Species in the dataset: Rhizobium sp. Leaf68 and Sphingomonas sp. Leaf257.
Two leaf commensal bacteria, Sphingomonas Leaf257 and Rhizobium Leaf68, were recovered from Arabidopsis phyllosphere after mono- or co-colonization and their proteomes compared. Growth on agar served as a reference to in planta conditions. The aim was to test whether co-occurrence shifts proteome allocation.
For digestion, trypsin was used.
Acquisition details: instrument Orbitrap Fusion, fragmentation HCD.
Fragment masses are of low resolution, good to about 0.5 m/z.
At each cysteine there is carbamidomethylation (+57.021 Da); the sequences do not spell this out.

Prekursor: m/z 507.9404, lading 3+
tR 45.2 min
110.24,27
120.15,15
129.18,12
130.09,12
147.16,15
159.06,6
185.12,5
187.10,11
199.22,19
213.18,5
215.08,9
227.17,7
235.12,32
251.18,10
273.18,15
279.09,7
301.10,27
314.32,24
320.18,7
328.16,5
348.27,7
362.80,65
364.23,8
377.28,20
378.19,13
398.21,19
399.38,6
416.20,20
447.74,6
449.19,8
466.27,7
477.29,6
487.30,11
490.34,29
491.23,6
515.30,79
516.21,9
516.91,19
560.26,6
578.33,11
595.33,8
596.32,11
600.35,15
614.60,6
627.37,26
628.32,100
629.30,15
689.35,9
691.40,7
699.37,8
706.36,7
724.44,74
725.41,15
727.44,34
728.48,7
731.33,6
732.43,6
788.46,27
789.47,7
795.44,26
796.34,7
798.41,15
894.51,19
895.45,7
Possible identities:
1. HYDVIVAPHITEK (99%)
Molecular formula: C70H108N18O20
Share of listed intensity explained: 68%
Backbone bonds with an ion: 10 of 12
Neutral mass: 1520.799 Da
Interpreted peaks:
* 129.18 = y1-H2O
* 130.09 = y1-NH3
* 147.16 = y1
* 273.18 = a2
* 301.10 = b2
* 314.32 = y5++
* 362.80 = y6++
* 364.23 = b6++
* 377.28 = y3
* 398.21 = y7++ or b3-H2O
* 416.20 = b3
* 487.30 = a4
* 490.34 = y4
* 491.23 = y4 isotope
* 515.30 = b4
* 516.21 = b4 isotope
* 516.91 = b9++
* 600.35 = a5
* 627.37 = y5
* 628.32 = b5
* 629.30 = b5 isotope
* 724.44 = y6
* 725.41 = y6 isotope
* 727.44 = b6
* 728.48 = b6 isotope
* 795.44 = y7
* 796.34 = y7 isotope
* 798.41 = b7
* 894.51 = y8